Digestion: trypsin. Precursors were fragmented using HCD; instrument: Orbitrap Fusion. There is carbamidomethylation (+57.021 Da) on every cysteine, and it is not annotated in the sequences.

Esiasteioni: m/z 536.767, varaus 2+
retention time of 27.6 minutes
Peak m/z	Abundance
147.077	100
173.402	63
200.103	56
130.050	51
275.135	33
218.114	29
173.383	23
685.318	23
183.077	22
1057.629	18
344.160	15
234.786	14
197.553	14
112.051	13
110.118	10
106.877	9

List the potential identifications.
AQLEENLGAQ, confident

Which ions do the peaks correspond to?
147.077 → y1
218.114 → y2
275.135 → y3
200.103 → b2
685.318 → b6
130.050 → y1-NH3
183.077 → b2-NH3

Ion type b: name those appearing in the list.
b2 and b6.